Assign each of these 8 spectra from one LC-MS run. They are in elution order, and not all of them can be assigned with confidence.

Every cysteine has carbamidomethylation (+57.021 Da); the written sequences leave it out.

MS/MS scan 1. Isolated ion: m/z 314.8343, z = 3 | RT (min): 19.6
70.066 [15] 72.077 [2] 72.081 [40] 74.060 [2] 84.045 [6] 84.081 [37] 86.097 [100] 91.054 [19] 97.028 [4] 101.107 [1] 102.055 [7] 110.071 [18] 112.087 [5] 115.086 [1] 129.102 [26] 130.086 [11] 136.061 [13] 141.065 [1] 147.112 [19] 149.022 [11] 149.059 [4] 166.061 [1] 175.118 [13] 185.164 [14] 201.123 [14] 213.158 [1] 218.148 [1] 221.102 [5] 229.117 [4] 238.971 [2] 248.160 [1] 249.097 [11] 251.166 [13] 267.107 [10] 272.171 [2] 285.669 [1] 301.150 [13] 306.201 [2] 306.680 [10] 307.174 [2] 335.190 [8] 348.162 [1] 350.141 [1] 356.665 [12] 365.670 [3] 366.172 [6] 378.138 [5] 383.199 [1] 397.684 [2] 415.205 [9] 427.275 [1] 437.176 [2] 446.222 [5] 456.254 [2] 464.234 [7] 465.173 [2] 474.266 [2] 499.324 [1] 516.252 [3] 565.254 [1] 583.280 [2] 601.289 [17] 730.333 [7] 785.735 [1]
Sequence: LVEHESTK
Certainty: 99%
Competing matches: nothing close
Molecular formula: C40H67N11O15; Error: -0.8 ppm; Share of listed intensity explained: 72%; Bonds covered: 7 of 7; Order not shown by the fragments: none
Ions assigned: imm. V = 72.081, y_1++ = 74.060, imm. E-H2O = 84.045, imm. K-NH3 = 84.081, imm. L/I = 86.097, imm. K = 101.107, imm. E = 102.055, imm. H = 110.071, y_1-H2O = 129.102, y_1-NH3 = 130.086, y_1 = 147.112, a_2 = 185.164, internal VE-CO = 201.123, b_2 = 213.158, internal VE = 229.117, y_2 = 248.160, internal EH-H2O = 249.097, internal EH = 267.107, y_5++ = 301.150, y_3 = 335.190, y_6-H2O++ = 356.665, y_6++ = 365.670, y_7++ = 415.205, y_4-H2O = 446.222, y_4 = 464.234, y_5-H2O = 583.280, y_5 = 601.289, y_6 = 730.333

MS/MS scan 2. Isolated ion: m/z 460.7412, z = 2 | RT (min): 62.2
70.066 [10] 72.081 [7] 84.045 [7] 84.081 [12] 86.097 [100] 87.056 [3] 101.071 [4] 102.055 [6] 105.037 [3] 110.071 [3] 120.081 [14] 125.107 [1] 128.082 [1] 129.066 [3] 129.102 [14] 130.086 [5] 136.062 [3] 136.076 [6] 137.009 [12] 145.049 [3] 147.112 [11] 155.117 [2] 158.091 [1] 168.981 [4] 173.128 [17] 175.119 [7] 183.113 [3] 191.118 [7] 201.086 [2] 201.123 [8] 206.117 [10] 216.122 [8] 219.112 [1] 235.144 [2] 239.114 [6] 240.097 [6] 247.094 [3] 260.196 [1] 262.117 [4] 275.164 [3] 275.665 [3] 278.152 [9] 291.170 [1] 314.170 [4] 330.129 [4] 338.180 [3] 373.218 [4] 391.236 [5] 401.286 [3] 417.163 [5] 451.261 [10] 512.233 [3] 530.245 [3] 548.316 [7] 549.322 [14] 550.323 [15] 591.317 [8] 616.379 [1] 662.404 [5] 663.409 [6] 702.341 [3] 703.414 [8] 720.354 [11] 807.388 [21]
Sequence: LSEAELMK
Certainty: 99%
Competing matches: nothing close
Molecular formula: C39H69N9O14S; Error: -0.7 ppm; Share of listed intensity explained: 54%; Bonds covered: 6 of 7; Order not shown by the fragments: A4-E5
Ions assigned: imm. E-H2O = 84.045, imm. K-NH3 = 84.081, imm. L/I = 86.097, imm. E = 102.055, y_1-H2O = 129.102, y_1-NH3 = 130.086, y_1 = 147.112, a_2 = 173.128, b_2-H2O = 183.113, internal EA = 201.086, b_2 = 201.123, y_2 = 278.152, internal AEL = 314.170, internal EAE = 330.129, y_3 = 391.236, internal SEAE = 417.163, b_5-H2O = 512.233, b_5 = 530.245, y_5 = 591.317, y_6-H2O = 702.341, y_6 = 720.354, y_7 = 807.388

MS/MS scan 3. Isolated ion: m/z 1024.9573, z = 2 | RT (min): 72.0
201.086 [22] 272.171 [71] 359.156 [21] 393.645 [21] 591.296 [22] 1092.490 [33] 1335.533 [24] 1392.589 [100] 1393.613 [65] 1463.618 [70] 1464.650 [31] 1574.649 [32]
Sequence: AEASVQAGAGDGEWEESEVK
Certainty: 90%
Competing matches: nothing close
Molecular formula: C85H129N23O36; Error: +1.5 ppm; Share of listed intensity explained: 59%; Bonds covered: 6 of 19; Order not shown by the fragments: A1-E2, A3-S4, V5-Q6, G8-D11, G12-E15, E16-K20
Ions assigned: b_2 = 201.086, b_4 = 359.156, y_5 = 591.296, y_9 = 1092.490, y_13 = 1392.589, y_14 = 1463.618, y_15-NH3 = 1574.649

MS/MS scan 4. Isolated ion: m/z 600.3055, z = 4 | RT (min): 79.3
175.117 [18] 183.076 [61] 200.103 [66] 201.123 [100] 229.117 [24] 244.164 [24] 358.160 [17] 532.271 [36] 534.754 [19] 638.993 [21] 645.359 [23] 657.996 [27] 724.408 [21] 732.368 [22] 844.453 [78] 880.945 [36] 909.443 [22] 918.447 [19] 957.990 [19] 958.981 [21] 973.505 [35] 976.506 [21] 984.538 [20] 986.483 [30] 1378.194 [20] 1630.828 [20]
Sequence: AQGAVGPGPHEEQRPYPQGLPGR
Certainty: 90%
Competing matches: nothing close
Molecular formula: C104H160N34O32; Error: -0.4 ppm; Share of listed intensity explained: 42%; Bonds covered: 8 of 22; Order not shown by the fragments: A1-Q2, G3-V5, P9-R14, P15-Y16, P17-G22
Ions assigned: y_1 = 175.117, b_2-NH3 = 183.076, b_2 = 200.103, y_17+++ = 638.993, y_18+++ = 657.996, y_7 = 724.408, y_15++ = 880.945, y_16++ = 909.443, y_17++ = 957.990, y_9 = 984.538, y_18++ = 986.483

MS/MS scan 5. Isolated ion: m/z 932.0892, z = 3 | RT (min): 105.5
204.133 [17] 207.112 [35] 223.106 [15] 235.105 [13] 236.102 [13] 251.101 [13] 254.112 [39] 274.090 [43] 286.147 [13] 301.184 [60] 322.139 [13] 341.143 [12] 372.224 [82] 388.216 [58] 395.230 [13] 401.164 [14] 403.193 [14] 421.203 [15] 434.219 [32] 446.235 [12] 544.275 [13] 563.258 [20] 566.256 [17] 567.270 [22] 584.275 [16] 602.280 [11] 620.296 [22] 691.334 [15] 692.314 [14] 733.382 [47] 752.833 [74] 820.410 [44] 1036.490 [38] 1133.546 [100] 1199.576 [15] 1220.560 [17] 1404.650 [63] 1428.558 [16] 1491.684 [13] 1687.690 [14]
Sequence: AYSYVASSS[Phospho]PPLSPSSPSESPTFSPGK
Certainty: 60%
Competing matches: AYSYVASS[Phospho]SPPLSPSSPSESPTFSPGK (prob. 20%); AYSYVAS[Phospho]SSPPLSPSSPSESPTFSPGK (prob. 10%); AYSYVASSSPPLS[Phospho]PSSPSESPTFSPGK (prob. 5%)
The site of the modification is ambiguous.
Ions assigned for the first candidate: y_2 = 204.133, a_2 = 207.112, internal YS-CO = 223.106, b_2 = 235.105, internal YS = 251.101, y_3 = 301.184, b_3 = 322.139, y_4 = 388.216, internal SPSE = 401.164, internal SYVA = 421.203, b_5-H2O = 566.256, y_11++ = 567.270, b_5 = 584.275, y_12-NH3++ = 602.280, y_7 = 733.382, y_8 = 820.410, y_10 = 1036.490, y_11 = 1133.546, y_12 = 1220.560, y_14 = 1404.650, y_15 = 1491.684

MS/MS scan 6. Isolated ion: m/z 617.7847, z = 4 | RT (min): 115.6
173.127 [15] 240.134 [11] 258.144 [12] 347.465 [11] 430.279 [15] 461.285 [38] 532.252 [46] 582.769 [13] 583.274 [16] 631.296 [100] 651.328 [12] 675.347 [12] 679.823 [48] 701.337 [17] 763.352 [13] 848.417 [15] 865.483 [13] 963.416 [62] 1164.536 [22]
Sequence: FTFHSVEDFPPPDEYKPCQK
Certainty: 90%
Competing matches: nothing close
Molecular formula: C114H158N26O34S; Error: -2.3 ppm; Share of listed intensity explained: 65%; Bonds covered: 5 of 19; Order not shown by the fragments: F1-D8, P12-K16, P17-K20
Ions assigned: y_2-NH3 = 258.144, y_4 = 532.252, y_9++ = 582.769, y_9++ M+1 = 583.274, y_10++ = 631.296, y_11++ = 679.823, b_8 = 963.416, y_9 = 1164.536

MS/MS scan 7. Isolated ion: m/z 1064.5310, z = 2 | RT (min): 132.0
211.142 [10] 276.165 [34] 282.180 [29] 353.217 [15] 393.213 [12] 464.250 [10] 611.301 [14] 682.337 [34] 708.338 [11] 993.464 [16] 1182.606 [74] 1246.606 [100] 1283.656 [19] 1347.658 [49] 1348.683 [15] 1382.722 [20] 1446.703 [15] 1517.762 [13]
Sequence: AEEPLAAVTPGVGLDLGM[Oxidation]DTR
Certainty: 90%
Competing matches: nothing close
Molecular formula: C90H150N24O33S; Error: -2.0 ppm; Share of listed intensity explained: 92%; Bonds covered: 7 of 20; Order not shown by the fragments: A1-A6, P10-V12, G13-D15, L16-D19, T20-R21
Ions assigned: internal PL = 211.142, y_2 = 276.165, internal PLA = 282.180, internal PLAA = 353.217, b_6 = 611.301, b_7 = 682.337, y_6 = 708.338, y_9 = 993.464, y_12-CH4SO = 1182.606, y_12 = 1246.606, y_13-CH4SO = 1283.656, y_13 = 1347.658, y_14-CH4SO = 1382.722, y_14 = 1446.703, y_15 = 1517.762

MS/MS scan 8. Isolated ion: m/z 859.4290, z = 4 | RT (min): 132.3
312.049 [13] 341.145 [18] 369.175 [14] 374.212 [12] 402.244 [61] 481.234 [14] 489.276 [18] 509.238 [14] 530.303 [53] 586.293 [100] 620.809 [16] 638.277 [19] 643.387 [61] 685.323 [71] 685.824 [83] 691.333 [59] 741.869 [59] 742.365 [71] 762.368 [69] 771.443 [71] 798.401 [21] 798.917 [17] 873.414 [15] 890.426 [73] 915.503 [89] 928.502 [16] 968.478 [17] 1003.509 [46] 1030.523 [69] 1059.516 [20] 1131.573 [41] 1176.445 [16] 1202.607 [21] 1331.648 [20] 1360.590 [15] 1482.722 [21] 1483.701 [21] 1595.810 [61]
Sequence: RLPHNATTGYEELLPEGGPAEATDGSGALQGGLR
Certainty: 90%
Competing matches: nothing close
Molecular formula: C146H232N44O52; Error: +0.2 ppm; Share of listed intensity explained: 63%; Bonds covered: 14 of 33; Order not shown by the fragments: R1-E11, P15-G18, P19-A20, G25-S26, G27-A28, G31-R34
Ions assigned: internal PEGG = 341.145, internal PAEA = 369.175, y_4 = 402.244, y_5 = 530.303, b_11++ = 620.809, y_6 = 643.387, b_12++ = 685.323, b_12++ M+1 = 685.824, b_13++ = 741.869, b_13++ M+1 = 742.365, y_8 = 771.443, b_14++ = 798.401, y_10 = 915.503, b_18++ = 968.478, y_11 = 1030.523, y_12 = 1131.573, y_13 = 1202.607, y_14 = 1331.648, b_13 = 1482.722, b_14 = 1595.810

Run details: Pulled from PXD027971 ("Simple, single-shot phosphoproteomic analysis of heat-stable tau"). Species in the dataset: Macaca mulatta and Rattus norvegicus. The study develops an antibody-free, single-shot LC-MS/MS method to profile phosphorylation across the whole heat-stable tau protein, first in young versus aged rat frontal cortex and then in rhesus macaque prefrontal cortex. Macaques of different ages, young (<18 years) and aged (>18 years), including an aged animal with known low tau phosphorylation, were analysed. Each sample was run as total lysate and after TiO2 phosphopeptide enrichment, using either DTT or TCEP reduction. Recorded for this sample: material: dorsolateral prefrontal cortex; time: 7 years of age; age group: young; extract: heat-stable fraction, total lysate (unenriched). Cleaved with trypsin. The measurements were made on Q Exactive.